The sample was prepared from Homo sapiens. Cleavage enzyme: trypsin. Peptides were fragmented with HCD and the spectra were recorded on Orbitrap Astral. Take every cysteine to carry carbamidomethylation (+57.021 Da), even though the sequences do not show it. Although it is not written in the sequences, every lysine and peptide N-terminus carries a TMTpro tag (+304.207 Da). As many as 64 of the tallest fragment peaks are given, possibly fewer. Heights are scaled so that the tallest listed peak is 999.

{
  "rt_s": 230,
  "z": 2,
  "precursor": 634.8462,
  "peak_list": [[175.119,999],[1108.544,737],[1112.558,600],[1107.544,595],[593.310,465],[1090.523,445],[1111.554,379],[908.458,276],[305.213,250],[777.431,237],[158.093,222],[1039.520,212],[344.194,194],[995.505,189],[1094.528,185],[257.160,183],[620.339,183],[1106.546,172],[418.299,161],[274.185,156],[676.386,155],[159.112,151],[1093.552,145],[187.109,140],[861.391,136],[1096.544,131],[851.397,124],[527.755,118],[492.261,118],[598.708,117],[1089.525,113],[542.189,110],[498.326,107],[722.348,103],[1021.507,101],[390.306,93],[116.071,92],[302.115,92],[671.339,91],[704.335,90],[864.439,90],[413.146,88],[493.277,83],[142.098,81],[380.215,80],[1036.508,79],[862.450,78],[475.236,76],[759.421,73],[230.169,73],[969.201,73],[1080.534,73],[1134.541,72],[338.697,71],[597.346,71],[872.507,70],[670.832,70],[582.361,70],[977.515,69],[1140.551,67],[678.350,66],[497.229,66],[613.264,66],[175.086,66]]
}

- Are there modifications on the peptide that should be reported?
  No, nothing to report.

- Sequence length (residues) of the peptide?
  It contains 8 residues.

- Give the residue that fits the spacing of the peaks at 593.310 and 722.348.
  Gap 129.038: glutamate (E), residue mass 129.043.

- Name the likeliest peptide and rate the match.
  1. IEETMSVR	99%

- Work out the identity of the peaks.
  175.119: y1
274.185: y2
492.261: y4
593.310: y5
722.348: y6
851.397: y7
418.299: b1
676.386: b3
777.431: b4
995.505: b6
158.093: y1-NH3
257.160: y2-NH3
344.194: y3-NH3
475.236: y4-NH3
704.335: y6-H2O
759.421: b4-H2O
390.306: a1
305.213: whole tag

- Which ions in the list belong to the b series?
  b1, b3, b4 and b6.

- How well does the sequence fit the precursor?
  The expected m/z is 634.8456, making the error +0.9 ppm.

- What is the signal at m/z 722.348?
  Ion: y6. m/z: 722.348. Corresponds to the last 6 residues (ETMSVR), charge 1+.